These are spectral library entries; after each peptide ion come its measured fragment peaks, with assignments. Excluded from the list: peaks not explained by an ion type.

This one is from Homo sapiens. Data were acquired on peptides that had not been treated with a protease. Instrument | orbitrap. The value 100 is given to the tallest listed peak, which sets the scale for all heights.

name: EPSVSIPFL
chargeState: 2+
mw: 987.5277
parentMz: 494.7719
Mz: [70.0657, 72.0811, 86.0970, 120.0810, 132.1017, 173.1284, 183.1492, 199.1083, 201.1232, 211.1437, 227.1032, 279.1695, 296.1237, 314.1343, 376.2241, 385.2078, 395.1926, 413.2020, 585.3200, 613.3175]
abundance: [99, 9, 72, 98, 5, 100, 36, 4, 23, 44, 36, 16, 35, 28, 47, 12, 66, 58, 4, 6]
annotation: ["imm(P)", "imm(V)", "imm(L/I)", "imm(F)", "y1", "int SI-CO", "int IP-CO", "a2", "int SI", "int IP", "b2", "y2", "b3-H2O", "b3", "y3", "a4", "b4-H2O", "b4", "a6", "b6"]
Posterior probability: 99%

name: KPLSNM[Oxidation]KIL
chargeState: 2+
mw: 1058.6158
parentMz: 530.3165
Mz: [84.0816, 86.0969, 87.0559, 101.1078, 132.1023, 226.1544, 245.1858, 321.2296, 339.2396, 426.2726, 466.2702, 540.3136, 623.3485, 670.3260, 687.3511, 703.3779, 704.3711, 721.3926, 751.4486, 797.4253, 815.4445, 834.4720, 864.5284, 867.5275, 900.5350, 910.5166, 911.5035, 928.5278, 931.5264]
abundance: [89, 100, 4, 7, 10, 9, 8, 7, 5, 3, 4, 5, 17, 4, 26, 3, 9, 3, 39, 7, 40, 2, 20, 6, 24, 24, 10, 35, 9]
annotation: ["imm(K-NH3)", "imm(L/I)", "imm(N)", "a1", "y1", "b2", "y2", "b3-H2O", "b3", "b4", "y8^2", "b5", "b6-CH4SO", "b6-NH3", "b6", "y6-H2O", "y6-NH3", "y6", "b7-CH4SO", "b7-H2O", "b7", "y7", "b8-CH4SO", "y8-CH4SO", "a8", "b8-H2O", "b8-NH3", "b8", "y8"]
Posterior probability: 99%

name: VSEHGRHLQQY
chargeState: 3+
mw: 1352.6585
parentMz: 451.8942
Mz: [102.0552, 110.0715, 136.0756, 159.1131, 182.0812, 187.1079, 189.0861, 217.0811, 242.1494, 267.1068, 292.1272, 293.1125, 310.1392, 336.1293, 354.1418, 421.1702, 488.2448, 584.2921, 586.7966, 627.7999, 666.3317, 803.3967, 884.4333, 901.4662, 916.4694, 1016.5372, 1021.4949, 1026.5223, 1038.5203, 1044.5199, 1237.5647]
abundance: [13, 39, 100, 20, 43, 8, 7, 5, 11, 5, 22, 25, 4, 4, 5, 8, 4, 4, 15, 16, 6, 60, 20, 4, 47, 19, 68, 9, 24, 100, 75]
annotation: ["imm(E)", "imm(H)", "imm(Y)", "a2", "y1", "b2", "int SE-CO", "int SE", "int LQ", "int EH", "y2-H2O", "y2-NH3", "y2", "int SEH-H2O", "int SEH", "y3-NH3", "int HGRH", "y9^2", "b10^2", "y10^2", "b6", "b7", "y7-NH3", "y7", "b8", "a9", "y8-NH3", "b9-H2O", "y8", "b9", "y10-NH3"]
Posterior probability: 99%

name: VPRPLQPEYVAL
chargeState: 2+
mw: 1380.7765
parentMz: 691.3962
Mz: [101.0706, 132.1018, 136.0756, 143.1179, 171.1126, 183.1495, 199.1070, 203.1391, 211.1442, 227.1028, 235.1435, 254.1622, 263.1387, 334.1776, 339.2040, 353.2292, 390.1656, 489.2318, 531.7893, 532.2797, 560.2733, 563.3682, 592.3552, 788.4771, 917.5170, 1052.5874, 1080.5835, 1179.6533, 1222.6968, 1250.6953]
abundance: [3, 12, 38, 3, 10, 1, 5, 20, 2, 17, 10, 2, 6, 2, 3, 5, 16, 7, 2, 3, 2, 5, 11, 2, 75, 24, 100, 28, 1, 4]
annotation: ["imm(Q)", "y1", "imm(Y)", "int VA-CO", "int VA", "int PL-CO", "int PE-CO", "y2", "int PL", "int PE", "int YV-CO", "int PR", "int YV", "int YVA", "int PLQ", "b3", "int PEY", "int PEYV", "b9-H2O^2", "b9-NH3^2", "int PEYVA", "b5", "int PRPLQ", "b7", "b8", "a9", "b9", "b10", "a11", "b11"]
Posterior probability: 99%

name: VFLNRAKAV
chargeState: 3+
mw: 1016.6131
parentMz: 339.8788
Mz: [84.0815, 86.0969, 87.0555, 118.0864, 120.0809, 189.1233, 200.1386, 219.1487, 233.1649, 247.1433, 261.1601, 271.1519, 317.2180, 329.7015, 356.2422, 384.2347, 451.2694, 470.2819, 531.2999, 544.3597, 641.3744, 658.3995, 771.4819, 900.5280, 918.5472]
abundance: [10, 32, 1, 16, 100, 20, 2, 24, 30, 2, 5, 1, 2, 2, 1, 4, 1, 20, 3, 2, 2, 40, 54, 4, 22]
annotation: ["imm(K-NH3)", "imm(L/I)", "imm(N)", "y1", "imm(F)", "y2", "int AK", "a2", "int FL-CO", "b2", "int FL", "int NR", "y3", "y6^2", "int RAK", "int LNR", "y8-NH3^2", "int NRAK", "int FLNR", "y5", "y6-NH3", "y6", "y7", "b8", "y8"]
Posterior probability: 99%